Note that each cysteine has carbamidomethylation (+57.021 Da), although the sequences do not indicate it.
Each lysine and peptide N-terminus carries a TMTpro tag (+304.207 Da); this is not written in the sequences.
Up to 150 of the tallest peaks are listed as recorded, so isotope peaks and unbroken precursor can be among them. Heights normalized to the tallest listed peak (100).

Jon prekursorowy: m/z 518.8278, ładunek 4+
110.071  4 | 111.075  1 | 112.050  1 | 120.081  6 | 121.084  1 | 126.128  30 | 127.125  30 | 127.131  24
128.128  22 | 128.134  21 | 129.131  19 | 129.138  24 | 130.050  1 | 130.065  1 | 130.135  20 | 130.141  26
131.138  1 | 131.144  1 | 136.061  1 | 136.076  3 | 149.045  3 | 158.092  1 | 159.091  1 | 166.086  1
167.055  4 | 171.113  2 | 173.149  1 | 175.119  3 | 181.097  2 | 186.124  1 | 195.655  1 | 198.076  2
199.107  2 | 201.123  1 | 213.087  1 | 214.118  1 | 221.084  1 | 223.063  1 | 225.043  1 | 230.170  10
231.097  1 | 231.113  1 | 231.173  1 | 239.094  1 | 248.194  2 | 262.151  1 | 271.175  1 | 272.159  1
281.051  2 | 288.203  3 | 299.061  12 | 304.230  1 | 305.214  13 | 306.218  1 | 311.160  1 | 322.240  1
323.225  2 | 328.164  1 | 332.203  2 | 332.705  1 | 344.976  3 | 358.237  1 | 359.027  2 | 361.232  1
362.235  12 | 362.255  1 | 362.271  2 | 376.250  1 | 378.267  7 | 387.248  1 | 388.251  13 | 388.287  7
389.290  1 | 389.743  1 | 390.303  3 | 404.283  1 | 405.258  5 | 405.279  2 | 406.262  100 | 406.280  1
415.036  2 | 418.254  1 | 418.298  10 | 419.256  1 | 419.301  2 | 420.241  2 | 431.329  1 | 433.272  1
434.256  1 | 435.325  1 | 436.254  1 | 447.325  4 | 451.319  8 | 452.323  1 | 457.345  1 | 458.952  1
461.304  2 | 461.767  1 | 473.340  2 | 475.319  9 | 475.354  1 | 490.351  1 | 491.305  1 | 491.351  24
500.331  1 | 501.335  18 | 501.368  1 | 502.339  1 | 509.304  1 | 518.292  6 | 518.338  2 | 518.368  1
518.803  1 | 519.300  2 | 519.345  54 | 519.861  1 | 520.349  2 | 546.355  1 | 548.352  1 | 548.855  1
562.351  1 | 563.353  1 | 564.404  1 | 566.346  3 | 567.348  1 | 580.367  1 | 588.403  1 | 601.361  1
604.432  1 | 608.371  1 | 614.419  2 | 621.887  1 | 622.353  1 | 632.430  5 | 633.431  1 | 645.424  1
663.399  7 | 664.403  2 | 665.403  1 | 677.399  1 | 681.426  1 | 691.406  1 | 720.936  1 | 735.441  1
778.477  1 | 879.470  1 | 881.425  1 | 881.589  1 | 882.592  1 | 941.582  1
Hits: {"ITIPTFKPDK": "secure, 98%"}
PTMs: only the fixed ones
Chemical formula: C79[13C]21H165N15[15N]6O24
Theoretical neutral mass: 2071.2863 Da
Share of listed intensity explained: 49%
Backbone bonds with an ion: 7 of 9
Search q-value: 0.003
From protein: Titin (TTN, Q8WZ42)
Protein positions: 2059-2068
Stretches of unproven order: T2-I3, P4-T5
Fragment matches:
| m/z | ion |
|---|---|
| 451.319 | y1 |
| 566.346 | y2 |
| 663.399 | y3 |
| 332.203 | y3 2+ |
| 548.352 | y4 2+ |
| 621.887 | y5 2+ |
| 720.936 | y7 2+ |
| 418.298 | b1 |
| 632.430 | b3 |
| 501.335 | b2-H2O |
| 614.419 | b3-H2O |
| 390.303 | a1 |
| 491.351 | a2 |
| 604.432 | a3 |
| 681.426 | internal TFK |
| 778.477 | internal PTFK |
| 120.081 | Imm-F |
| 305.214 | tag ion |
| 126.128 | reporter ion |
| 127.125 | reporter ion |
| 127.131 | reporter ion |
| 128.128 | reporter ion |
| 128.134 | reporter ion |
| 129.131 | reporter ion |
| 129.138 | reporter ion |
| 130.135 | reporter ion |
| 130.141 | reporter ion |
| 131.138 | reporter ion |
| 131.144 | reporter ion |
| 121.084 | Imm-F M+1 |
| 306.218 | tag ion M+1 |
| 332.705 | y3 2+ M+1 |
| 419.301 | b1 M+1 |
| 452.323 | y1 M+1 |
| 502.339 | b2-H2O M+1 |
| 548.855 | y4 2+ M+1 |
| 567.348 | y2 M+1 |
| 633.431 | b3 M+1 |
| 664.403 | y3 M+1 |
| 665.403 | y3 M+2 |

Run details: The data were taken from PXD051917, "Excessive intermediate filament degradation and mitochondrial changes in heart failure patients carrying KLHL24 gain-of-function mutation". Organism of origin: Homo sapiens. The protein sample was treated with trypsin for digestion. Precursors were fragmented using HCD; instrument: Orbitrap Exploris 480.